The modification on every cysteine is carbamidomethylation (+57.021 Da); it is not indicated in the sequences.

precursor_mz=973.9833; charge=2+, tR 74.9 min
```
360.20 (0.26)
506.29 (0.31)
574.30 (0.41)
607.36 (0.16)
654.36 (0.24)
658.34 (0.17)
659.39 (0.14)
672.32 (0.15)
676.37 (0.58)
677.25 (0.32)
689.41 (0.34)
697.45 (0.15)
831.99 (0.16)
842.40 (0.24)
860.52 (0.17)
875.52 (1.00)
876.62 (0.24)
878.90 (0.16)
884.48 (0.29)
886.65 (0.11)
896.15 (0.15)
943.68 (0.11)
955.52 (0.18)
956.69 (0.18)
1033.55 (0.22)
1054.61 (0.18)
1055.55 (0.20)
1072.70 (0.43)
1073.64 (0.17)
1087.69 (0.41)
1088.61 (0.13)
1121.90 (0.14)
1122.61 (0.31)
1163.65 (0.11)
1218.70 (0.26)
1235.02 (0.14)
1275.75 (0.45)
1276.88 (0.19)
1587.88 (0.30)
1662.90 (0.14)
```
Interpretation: GVQGSGWGMLVWDTLGQR 99%
Molecular formula: C86H131N25O25S
Theoretical neutral mass: 1945.9469 Da
Bonds covered: 9 of 17
Neutral mass: 1945.952 Da
Residues whose order the peaks leave open: G1-V2, G4-W7, L10-V11, T14-L15, G16-R18
Marked peaks:
- y3, 360.20
- y5, 574.30
- b7-H2O, 654.36
- b7, 672.32
- y6, 689.41
- y15 2+, 831.99
- b9-H2O, 842.40
- b9, 860.52
- y7, 875.52
- y7 isotope, 876.62
- y16 2+, 896.15
- b10-H2O, 955.52
- b11-H2O, 1054.61
- b11-NH3, 1055.55
- b11, 1072.70
- b11 isotope, 1073.64
- y9, 1087.69
- y9 isotope, 1088.61
- y10, 1218.70
- y11, 1275.75
- y11 isotope, 1276.88
- b15, 1587.88
- y15, 1662.90

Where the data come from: The sample analysed here came from Cutibacterium granulosum DSM 20700. The proteins had been digested by trypsin. Fragmentation was carried out by CID, with Orbitrap Fusion Lumos as the instrument. Fragments were measured at unit resolution, so match them within 0.5 m/z.